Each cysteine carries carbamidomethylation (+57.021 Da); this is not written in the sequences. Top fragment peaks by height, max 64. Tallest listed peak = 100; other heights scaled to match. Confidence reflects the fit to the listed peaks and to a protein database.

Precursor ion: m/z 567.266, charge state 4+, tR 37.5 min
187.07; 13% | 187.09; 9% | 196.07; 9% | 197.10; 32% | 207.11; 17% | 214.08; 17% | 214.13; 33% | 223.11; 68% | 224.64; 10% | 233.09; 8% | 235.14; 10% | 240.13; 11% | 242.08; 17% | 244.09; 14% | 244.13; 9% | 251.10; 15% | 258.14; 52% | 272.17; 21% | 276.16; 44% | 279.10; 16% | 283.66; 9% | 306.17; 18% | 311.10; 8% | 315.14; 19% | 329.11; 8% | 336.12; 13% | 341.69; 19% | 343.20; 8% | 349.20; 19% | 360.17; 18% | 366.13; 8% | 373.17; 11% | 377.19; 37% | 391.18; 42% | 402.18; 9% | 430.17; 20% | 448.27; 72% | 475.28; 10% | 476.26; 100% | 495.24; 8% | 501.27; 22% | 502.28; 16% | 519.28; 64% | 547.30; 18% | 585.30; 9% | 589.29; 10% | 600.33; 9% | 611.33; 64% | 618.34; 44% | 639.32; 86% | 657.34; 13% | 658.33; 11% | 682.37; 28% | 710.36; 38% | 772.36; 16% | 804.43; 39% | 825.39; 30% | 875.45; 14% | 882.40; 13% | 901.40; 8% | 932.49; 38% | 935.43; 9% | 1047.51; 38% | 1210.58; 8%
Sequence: GRYVYADGSSYDGAWVKDEK 0.99
Mods: none
Explained intensity: 80%
Bond coverage: 16 of 19
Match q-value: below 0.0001
Protein's organism: Leishmania mexicana
Observed mass: 2265.035 Da
Order not shown by the fragments: G1-R2, E19-K20
Annotated peaks:
int AD 187.07
y(3)-H2O^2+ 187.09
b(2)-NH3 197.10
b(2) 214.13
int SY-CO 223.11
int SY-H2O 233.09
int ADG 244.09
int KD 244.13
int SY 251.10
y(2)-H2O 258.14
y(2) 276.16
int YD 279.10
int GAW 315.14
int YDG 336.12
int VKD 343.20
a(3) 349.20
b(3)-NH3 360.17
int SYD 366.13
y(3)-H2O 373.17
b(3) 377.19
y(3) 391.18
int DGAW 430.17
a(4) 448.27
b(4) 476.26
y(4)-H2O 501.27
y(4) 519.28
y(5)-H2O 600.33
a(5) 611.33
y(5) 618.34
b(5) 639.32
a(6) 682.37
b(6) 710.36
y(6) 804.43
b(7) 825.39
y(7) 875.45
b(8) 882.40
y(8) 932.49
y(9) 1047.51
y(10) 1210.58

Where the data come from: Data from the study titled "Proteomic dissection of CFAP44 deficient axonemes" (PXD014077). The sample was sourced from Leishmania mexicana MHOM/GT/2001/U1103. Sample conditions: strain: MHOM/GT/2001/U1103 Cas9 T7; material: flagellar skeletons (axonemes) of promastigotes; genotype: parental (Cas9 T7); extract: detergent- and salt-insoluble flagellar skeleton fraction. Enzyme: trypsin. The fragmentation method was HCD, and the measurements were made on Q Exactive.